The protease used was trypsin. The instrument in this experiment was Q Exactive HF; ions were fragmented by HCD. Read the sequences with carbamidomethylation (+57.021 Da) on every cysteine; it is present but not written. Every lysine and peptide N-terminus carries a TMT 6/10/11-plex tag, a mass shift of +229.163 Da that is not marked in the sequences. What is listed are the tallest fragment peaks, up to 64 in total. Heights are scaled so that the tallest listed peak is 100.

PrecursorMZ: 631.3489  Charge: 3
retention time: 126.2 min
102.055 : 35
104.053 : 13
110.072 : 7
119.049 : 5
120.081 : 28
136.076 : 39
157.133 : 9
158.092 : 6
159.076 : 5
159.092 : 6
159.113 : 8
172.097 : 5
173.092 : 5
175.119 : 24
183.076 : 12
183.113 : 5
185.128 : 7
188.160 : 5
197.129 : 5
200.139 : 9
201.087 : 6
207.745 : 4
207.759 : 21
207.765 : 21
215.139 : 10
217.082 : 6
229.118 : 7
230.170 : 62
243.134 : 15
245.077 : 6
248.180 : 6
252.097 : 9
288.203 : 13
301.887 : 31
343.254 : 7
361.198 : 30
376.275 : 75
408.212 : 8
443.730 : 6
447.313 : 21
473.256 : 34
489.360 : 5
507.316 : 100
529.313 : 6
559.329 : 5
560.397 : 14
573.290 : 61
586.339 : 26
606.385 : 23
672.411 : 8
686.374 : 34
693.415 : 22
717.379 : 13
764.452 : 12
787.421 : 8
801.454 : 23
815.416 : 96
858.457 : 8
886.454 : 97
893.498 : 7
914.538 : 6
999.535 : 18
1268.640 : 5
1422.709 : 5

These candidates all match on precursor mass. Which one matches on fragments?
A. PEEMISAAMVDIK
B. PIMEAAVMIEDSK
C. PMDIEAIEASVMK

Option: C; peptide: PMDIEAIEASVMK. The b and y ions that match come to 2 for A, 1 for B and 11 for C.

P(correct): 99%
Peak labels: y1 = 376.275 | y2 = 507.316 | y3 = 606.385 | y4 = 693.415 | y5 = 764.452 | y6 = 893.498 | b3 = 573.290 | b4 = 686.374 | b5 = 815.416 | b6 = 886.454 | b7 = 999.535 | b10-H2O = 1268.640 | a5 = 787.421 | a6 = 858.457 | int(AI-CO) = 157.133 | int(AS) = 159.076 | int(EA-CO) = 173.092 | int(EA-H2O) = 183.076 | int(AI) = 185.128 | int(EA) = 201.087 | int(IE-CO) = 215.139 | int(DI) = 229.118 | int(IE) = 243.134 | imm. E = 102.055 | imm. M = 104.053 | whole tag = 230.170